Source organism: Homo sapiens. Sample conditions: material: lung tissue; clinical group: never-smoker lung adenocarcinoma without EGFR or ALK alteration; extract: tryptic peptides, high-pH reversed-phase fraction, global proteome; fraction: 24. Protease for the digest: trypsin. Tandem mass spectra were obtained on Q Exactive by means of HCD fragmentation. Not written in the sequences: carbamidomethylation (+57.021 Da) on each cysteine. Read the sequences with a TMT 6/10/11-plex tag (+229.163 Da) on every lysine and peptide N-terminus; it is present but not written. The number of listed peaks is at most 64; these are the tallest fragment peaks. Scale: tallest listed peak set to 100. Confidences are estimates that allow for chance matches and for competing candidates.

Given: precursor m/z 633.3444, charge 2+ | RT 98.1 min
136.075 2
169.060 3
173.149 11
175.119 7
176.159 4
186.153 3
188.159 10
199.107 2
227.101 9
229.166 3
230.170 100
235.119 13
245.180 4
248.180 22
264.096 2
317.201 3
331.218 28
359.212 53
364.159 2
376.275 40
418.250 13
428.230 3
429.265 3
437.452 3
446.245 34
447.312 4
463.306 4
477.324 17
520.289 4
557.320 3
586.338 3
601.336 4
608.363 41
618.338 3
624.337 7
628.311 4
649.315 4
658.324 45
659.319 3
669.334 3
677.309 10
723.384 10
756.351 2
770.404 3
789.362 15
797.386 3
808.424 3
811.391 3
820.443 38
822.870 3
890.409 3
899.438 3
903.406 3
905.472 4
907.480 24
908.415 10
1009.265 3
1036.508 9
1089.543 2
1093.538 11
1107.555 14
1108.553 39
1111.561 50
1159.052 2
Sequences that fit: {"ESPDMTK": "99%"}
Modified residues: only the fixed ones
Matched intensity: 60%
Backbone bonds with an ion: 6 of 6
Protein: Nucleolysin TIAR (TIAL1, Q01085)
Peak annotations:
mz,ion
230.170,cleaved tag
331.218,a1
359.212,b1
376.275,y1
418.250,a2
428.230,b2-H2O
446.245,b2
477.324,y2
608.363,y3
624.337,precursor-H2O 2+
658.324,b4
723.384,y4
789.362,b5
820.443,y5
890.409,b6
907.480,y6